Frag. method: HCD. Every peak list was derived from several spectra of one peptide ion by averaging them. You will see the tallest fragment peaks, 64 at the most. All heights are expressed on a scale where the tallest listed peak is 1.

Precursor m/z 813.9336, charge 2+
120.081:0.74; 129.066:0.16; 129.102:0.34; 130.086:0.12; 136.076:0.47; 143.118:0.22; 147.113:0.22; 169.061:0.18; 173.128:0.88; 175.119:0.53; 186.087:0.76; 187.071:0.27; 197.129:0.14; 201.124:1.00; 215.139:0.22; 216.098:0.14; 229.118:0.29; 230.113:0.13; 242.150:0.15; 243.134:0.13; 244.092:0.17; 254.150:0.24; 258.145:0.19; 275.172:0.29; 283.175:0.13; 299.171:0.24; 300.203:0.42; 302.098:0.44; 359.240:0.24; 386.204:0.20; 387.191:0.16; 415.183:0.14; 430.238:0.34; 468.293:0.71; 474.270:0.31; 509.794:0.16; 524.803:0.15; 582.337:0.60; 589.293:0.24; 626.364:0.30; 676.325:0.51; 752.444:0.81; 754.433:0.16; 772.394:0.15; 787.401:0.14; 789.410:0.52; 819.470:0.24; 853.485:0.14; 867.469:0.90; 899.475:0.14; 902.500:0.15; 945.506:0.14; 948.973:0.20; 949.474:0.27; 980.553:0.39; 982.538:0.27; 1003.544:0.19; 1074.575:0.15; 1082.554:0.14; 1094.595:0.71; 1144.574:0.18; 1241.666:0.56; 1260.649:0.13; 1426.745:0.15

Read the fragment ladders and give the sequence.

The neutral mass of the precursor (m/z 813.9336, 2+) is 1625.853 Da.

From the C-terminus, the y series, with water plus one proton (19.018) as its origin:
y1 175.119: +156.101 = R
y2 300.203: +125.084 = P(+28.03)
y4 468.293: +168.090 = possibly A + P
y5 582.337: +114.044 = N
y7 752.444: +170.107 = possibly A + V, or G + L/I
y8 867.469: +115.025 = D
y9 980.553: +113.084 = L/I
y10 1094.595: +114.042 = N
y11 1241.666: +147.071 = F
y13 1426.745: +185.079 = possibly A + N, or G + Q
Last y ion to whole peptide (MH+): 200.11 = possibly L/I + S, or T + V

b ions, from the N-terminus, starting at a proton (1.007):
b2 201.124: +200.117 = possibly L/I + S, or T + V
b3 258.145: +57.021 = G
b4 386.204: +128.059 = Q

Partial sequence: (200.117 Da)GQFNLD(170.107 Da)N(168.090 Da)P[Dimethyl]R. Read L as L or I.

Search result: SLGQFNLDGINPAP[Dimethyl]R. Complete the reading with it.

The gap of 200.117 is SL, calculated 200.116.
The gap of 170.107 is GI, calculated 170.106.
The gap of 168.090 is PA, calculated 168.090.
Calculated mass 1625.853 Da; observed 1625.853 Da.

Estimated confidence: secure, 99%
Fragment matches:
| m/z | ion |
|---|---|
| 175.119 | y1 |
| 300.203 | y2 |
| 468.293 | y4 |
| 582.337 | y5 |
| 752.444 | y7 |
| 867.469 | y8 |
| 980.553 | y9 |
| 1094.595 | y10 |
| 1241.666 | y11 |
| 1426.745 | y13 |
| 201.124 | b2 |
| 258.145 | b3 |
| 386.204 | b4 |
| 283.175 | y2-NH3 |
| 173.128 | a2 |
| 186.087 | int. GQ |
| 197.129 | int. AP[Dimethyl] |
| 229.118 | int. LD |
| 299.171 | int. LGQ |
| 120.081 | immonium F |